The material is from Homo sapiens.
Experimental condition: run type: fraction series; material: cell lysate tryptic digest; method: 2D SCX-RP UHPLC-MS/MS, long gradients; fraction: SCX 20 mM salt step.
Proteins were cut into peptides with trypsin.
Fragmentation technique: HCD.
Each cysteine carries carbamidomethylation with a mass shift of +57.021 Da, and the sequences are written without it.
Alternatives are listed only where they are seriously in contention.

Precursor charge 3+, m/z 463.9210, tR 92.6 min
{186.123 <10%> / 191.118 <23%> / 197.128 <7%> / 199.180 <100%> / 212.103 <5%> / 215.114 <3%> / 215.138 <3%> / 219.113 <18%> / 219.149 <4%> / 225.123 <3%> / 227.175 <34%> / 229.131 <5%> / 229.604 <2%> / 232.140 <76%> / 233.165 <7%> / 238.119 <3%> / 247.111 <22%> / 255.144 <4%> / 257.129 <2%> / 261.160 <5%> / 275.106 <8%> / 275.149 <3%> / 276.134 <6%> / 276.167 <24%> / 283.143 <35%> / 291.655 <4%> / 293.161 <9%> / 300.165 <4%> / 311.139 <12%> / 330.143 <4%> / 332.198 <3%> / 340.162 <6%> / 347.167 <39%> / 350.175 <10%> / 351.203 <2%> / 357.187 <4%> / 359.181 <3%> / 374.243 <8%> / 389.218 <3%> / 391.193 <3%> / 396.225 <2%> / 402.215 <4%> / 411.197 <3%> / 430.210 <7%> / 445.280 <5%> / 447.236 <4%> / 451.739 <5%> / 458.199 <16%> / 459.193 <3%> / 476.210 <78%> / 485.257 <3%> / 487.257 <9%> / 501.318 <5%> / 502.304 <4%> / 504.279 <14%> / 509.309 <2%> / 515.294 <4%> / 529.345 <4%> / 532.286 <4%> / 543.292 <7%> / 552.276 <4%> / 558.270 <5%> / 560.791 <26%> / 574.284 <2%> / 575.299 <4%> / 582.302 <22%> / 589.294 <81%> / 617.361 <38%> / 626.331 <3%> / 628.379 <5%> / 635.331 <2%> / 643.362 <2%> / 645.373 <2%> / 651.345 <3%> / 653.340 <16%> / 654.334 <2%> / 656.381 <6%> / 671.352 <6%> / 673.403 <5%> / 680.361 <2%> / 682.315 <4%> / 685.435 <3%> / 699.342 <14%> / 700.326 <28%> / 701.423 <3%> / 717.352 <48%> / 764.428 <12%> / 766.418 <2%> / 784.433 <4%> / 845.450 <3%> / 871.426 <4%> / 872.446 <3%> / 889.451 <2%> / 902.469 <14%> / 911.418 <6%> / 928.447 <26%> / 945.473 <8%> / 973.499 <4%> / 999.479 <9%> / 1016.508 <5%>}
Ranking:
1. [+43.0058]-LIFAGKQLEDGR | fairly high, 95%
2. LIFAGK[+43.0058]QLEDGR | very low, 5%
The fragments leave the site open.
Mods: carbamylation on the N-terminus
Formula: C61H100N18O19
Calculated monoisotopic mass: 1388.7412 Da
Precursor mass error: -0.0 ppm
Share of listed intensity explained: 49%
Backbone bonds with an ion: 9 of 11
Neutral mass: 1388.741 Da
Order not shown by the fragments: L1-I2, G11-R12
Assigned peaks (top candidate):
- GK internal, 186.123
- FA-CO internal, 191.118
- y2-NH3, 215.114
- FA internal, 219.113
- y4-H2O(2+), 229.604
- y2, 232.140
- IF-CO internal, 233.165
- IF internal, 261.160
- FAG internal, 276.134
- y3-NH3, 330.143
- IFA internal, 332.198
- y3, 347.167
- y6-H2O(2+), 350.175
- y6(2+), 359.181
- IFAG internal, 389.218
- y8(2+), 451.739
- y4-H2O, 458.199
- y4, 476.210
- y9(2+), 487.257
- y10-NH3(2+), 552.276
- y10(2+), 560.791
- y5, 589.294
- b6-NH3, 656.381
- b6, 673.403
- y6-H2O, 699.342
- y6-NH3, 700.326
- y6, 717.352
- b7-NH3, 784.433
- y7, 845.450
- y8, 902.469
- y9, 973.499